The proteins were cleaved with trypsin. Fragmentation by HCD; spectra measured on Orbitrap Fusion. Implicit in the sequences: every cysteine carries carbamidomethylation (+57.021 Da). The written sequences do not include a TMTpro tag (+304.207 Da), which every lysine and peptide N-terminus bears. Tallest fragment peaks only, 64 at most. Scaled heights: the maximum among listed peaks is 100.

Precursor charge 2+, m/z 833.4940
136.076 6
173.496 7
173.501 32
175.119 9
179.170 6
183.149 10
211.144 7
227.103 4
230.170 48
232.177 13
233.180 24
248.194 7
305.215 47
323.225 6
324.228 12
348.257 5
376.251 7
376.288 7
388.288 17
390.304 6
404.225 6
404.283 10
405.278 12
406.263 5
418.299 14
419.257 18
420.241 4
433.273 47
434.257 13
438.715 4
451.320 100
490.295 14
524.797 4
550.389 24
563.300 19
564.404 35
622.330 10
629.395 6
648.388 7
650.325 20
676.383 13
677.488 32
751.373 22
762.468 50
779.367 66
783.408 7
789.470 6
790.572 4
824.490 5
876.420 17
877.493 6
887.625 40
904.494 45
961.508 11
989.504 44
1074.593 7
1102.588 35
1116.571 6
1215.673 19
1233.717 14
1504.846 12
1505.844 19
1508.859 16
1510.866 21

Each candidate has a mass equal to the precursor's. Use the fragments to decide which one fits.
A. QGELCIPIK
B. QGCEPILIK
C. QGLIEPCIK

QGCEPILIK (B).

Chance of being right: 99%
Fragment assignments:
183.15 int(PI-CO)
211.14 int(PI)
227.10 int(EP)
305.22 intact tag
324.23 int(PIL)
405.28 a1
433.27 b1
451.32 y1
490.30 b2
564.40 y2
622.33 a3
650.33 b3
677.49 y3
751.37 a4
779.37 b4
790.57 y4
824.49 precursor-H2O++
876.42 b5
887.63 y5
961.51 a6
989.50 b6
1074.59 a7
1102.59 b7
1215.67 b8
1233.72 y8